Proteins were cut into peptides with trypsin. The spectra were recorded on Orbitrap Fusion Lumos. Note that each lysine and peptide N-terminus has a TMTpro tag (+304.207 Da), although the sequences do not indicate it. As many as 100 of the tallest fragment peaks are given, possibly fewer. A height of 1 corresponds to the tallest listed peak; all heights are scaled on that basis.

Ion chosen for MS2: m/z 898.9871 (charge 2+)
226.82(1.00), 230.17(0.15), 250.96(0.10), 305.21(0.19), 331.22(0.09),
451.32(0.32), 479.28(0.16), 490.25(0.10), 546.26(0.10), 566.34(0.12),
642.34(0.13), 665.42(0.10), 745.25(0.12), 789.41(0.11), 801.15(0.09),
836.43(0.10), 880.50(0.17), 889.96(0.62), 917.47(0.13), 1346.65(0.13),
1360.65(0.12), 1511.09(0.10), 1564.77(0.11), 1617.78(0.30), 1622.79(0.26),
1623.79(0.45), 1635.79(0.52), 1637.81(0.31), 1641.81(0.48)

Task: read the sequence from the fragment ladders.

Neutral mass 1795.960 Da (precursor m/z 898.9871, 2+).

y series, reading in from the C-terminus, initial value water plus a proton (19.018):
y1 451.32: +432.30 = K(+304.21)
y2 566.34: +115.02 = D
y3 665.42: +99.08 = V
y5 880.50: +215.08 = possibly N + T, or Q + S
The gap from the last y ion to the whole peptide (MH+) is 916.47, which corresponds to residues not identified by this step

b series, N-terminal residue first, counted from a proton (1.007):
b2 479.28: +478.27 = possibly A + C, or S + S, after taking off the terminal +304.21
b3 642.34: +163.06 = Y
b4 789.41: +147.07 = F
b5 917.47: +128.06 = Q
b(n) 1346.65: +429.18 = residues not identified by this step
Delta mass, final b ion to full peptide (MH+ minus water): 432.31 = K(+304.21)

Result: <gap 478.27>YFQ<gap 215.08>VDK, incomplete where a mass is shown.

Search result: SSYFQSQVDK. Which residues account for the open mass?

- [+304.2071]-SS: calculated 478.271, observed 478.27
- SQ: calculated 215.091, observed 215.08
Total: 1795.960 Da calculated, 1795.960 Da from the precursor.

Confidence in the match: 99%
Peak annotations:
  451.32 y1+
  305.21 whole tag
  880.50 y5+
  479.28 b2+
  642.34 b3+
  917.47 b5+
  1346.65 b9+
  566.34 y2+
  789.41 b4+
  665.42 y3+